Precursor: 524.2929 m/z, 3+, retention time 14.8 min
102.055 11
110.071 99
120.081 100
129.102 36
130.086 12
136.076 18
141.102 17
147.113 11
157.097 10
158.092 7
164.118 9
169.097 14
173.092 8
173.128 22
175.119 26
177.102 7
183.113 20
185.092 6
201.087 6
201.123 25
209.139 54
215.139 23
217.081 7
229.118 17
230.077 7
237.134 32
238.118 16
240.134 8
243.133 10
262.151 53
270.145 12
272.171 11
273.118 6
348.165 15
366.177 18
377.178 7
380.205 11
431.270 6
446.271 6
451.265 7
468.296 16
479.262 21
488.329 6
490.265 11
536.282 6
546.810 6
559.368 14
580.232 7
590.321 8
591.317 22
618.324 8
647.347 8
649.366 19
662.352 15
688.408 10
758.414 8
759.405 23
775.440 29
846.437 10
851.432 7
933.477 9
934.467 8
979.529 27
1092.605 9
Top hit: HVEILGFSEAK[Carbamidomethyl]RK [75%]; else something unlisted [25%]
Observed mass: 1569.857 Da
Assignments: 102.06 E immonium | 110.07 H immonium | 120.08 F immonium | 129.10 y1-18 | 130.09 y1-17 | 147.11 y1 | 173.09 internal-EA-28 | 201.09 internal-EA | 201.12 internal-VE-28 | 209.14 a2 | 215.14 internal-EI-28 | 217.08 internal-SE | 229.12 internal-VE | 237.13 b2 | 240.13 b4^2 | 243.13 internal-EI | 348.17 b3-18 | 366.18 b3 | 451.27 a4 | 479.26 b4 | 488.33 y3 | 490.27 y8^2 | 546.81 y9^2 | 559.37 y4 | 649.37 b6 | 688.41 y5 | 758.41 y6-17 | 775.44 y6 | 979.53 y8 | 1092.61 y9

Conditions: The sample was sourced from Mus musculus. For digestion, trypsin was used. These are HCD spectra acquired on Q Exactive HF.